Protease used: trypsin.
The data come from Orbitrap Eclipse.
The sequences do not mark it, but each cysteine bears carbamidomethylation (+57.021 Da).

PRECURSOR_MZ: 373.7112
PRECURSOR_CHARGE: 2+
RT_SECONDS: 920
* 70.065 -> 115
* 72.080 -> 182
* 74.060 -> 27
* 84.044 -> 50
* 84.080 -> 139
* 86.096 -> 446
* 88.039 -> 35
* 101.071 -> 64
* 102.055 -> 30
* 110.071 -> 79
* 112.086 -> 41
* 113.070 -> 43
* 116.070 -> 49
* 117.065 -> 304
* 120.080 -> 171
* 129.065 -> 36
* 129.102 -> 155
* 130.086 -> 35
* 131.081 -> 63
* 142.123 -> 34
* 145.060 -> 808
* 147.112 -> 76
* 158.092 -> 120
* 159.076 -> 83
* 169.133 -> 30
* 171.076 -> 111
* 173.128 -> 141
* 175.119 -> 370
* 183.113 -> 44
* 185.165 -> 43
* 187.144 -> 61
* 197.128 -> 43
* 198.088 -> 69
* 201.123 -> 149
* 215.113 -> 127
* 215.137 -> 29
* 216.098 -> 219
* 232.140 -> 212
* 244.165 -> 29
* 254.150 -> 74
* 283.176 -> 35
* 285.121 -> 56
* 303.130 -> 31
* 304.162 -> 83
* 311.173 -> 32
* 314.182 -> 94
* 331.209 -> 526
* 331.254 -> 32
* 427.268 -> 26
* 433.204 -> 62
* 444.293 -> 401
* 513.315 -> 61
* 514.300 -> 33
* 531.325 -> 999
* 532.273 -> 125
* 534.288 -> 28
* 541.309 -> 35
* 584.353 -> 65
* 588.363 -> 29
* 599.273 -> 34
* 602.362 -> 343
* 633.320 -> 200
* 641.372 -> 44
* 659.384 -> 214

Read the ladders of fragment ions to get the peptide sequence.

With m/z 373.7112 and charge 2+, the precursor has a neutral mass of 745.408 Da.

Start at 19.018 (water plus a proton) and follow the y series from the C-terminus:
y1 175.119: +156.101 = R
y2 232.140: +57.021 = G
y3 331.209: +99.069 = V
y4 444.293: +113.084 = L/I
y5 531.325: +87.032 = S
y6 602.362: +71.037 = A
y7 659.384: +57.022 = G
MH+ - last y ion: 87.03 = S

b series | from N-terminus | start H+ (1.007):
b2 145.060: +144.053 = perhaps G + S (order unknown)
b3 216.098: +71.038 = A
b4 303.130: +87.032 = S

Match: SGASLVGR, calculated mass 745.408 Da. The mass differences alone cannot distinguish L from I.

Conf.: firm, 99%
Peak assignments: 72.080 (imm. V); 86.096 (imm. L/I); 101.071 (internal-GA-CO); 112.086 (imm. R-NH3); 117.065 (a2); 129.065 (internal-GA); 131.081 (internal-AS-CO); 145.060 (b2); 158.092 (y1-NH3); 159.076 (internal-AS); 173.128 (internal-SL-CO); 175.119 (y1); 183.113 (internal-SL-H2O); 198.088 (b3-H2O); 201.123 (internal-SL); 215.113 (y2-NH3); 216.098 (b3); 232.140 (y2); 285.121 (b4-H2O); 303.130 (b4); 314.182 (y3-NH3); 331.209 (y3); 427.268 (y4-NH3); 444.293 (y4); 513.315 (y5-H2O); 514.300 (y5-NH3); 531.325 (y5); 584.353 (y6-H2O); 602.362 (y6); 641.372 (y7-H2O); 659.384 (y7)